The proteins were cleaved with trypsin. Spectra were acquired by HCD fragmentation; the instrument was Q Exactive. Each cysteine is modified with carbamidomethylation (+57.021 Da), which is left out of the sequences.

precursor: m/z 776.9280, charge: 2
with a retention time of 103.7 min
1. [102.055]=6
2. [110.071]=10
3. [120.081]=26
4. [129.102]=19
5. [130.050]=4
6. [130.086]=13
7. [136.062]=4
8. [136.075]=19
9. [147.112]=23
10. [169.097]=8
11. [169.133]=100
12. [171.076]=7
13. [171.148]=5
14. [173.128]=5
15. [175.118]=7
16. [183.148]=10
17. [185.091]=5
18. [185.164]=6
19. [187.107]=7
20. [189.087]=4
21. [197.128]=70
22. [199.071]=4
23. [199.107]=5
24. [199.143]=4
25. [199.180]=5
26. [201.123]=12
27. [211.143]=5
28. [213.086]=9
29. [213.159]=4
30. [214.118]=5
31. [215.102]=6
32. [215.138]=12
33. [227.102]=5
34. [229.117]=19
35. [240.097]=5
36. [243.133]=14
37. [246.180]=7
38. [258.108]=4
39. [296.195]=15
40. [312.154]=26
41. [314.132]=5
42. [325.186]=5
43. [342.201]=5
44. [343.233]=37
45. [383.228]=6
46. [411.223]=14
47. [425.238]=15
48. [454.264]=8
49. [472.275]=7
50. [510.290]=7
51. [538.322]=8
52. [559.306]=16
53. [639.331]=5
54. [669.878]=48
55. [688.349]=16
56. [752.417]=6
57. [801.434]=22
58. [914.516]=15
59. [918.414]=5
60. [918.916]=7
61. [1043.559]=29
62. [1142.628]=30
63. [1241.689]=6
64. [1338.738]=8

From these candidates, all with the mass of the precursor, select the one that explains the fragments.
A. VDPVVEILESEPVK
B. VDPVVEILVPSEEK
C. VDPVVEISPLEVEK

A = VDPVVEILESEPVK. Matches among the b and y ions: 19 for A, 15 for B and 14 for C.

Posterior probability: 0.99
Fragment matches: 169.133 (internal PV-CO), 197.128 (internal PV), 669.878 (y12²⁺), 343.233 (y3), 1142.628 (y10), 1043.559 (y9), 312.154 (b3), 147.112 (y1), 801.434 (y7), 129.102 (y1-H2O), 229.117 (internal VE), 688.349 (y6), 559.306 (y5), 425.238 (internal PVVE), 914.516 (y8), 296.195 (internal PVV), 411.223 (b4), 243.133 (internal EI), 130.086 (y1-NH3), 215.138 (internal EI-CO), 201.123 (internal VE-CO), 213.086 (internal DP), 1338.738 (y12), 538.322 (internal PVVEI), 454.264 (y4-H2O), 187.107 (a2), 472.275 (y4), 246.180 (y2), 510.290 (b5), 383.228 (a4), 215.102 (b2), 1241.689 (y11), 752.417 (b7), 102.055 (immonium E), 199.107 (internal EP-CO), 171.148 (internal VV-CO), 639.331 (b6), 342.201 (internal VEI), 185.091 (internal DP-CO), 227.102 (internal EP), 314.132 (internal SEP), 199.143 (internal VV)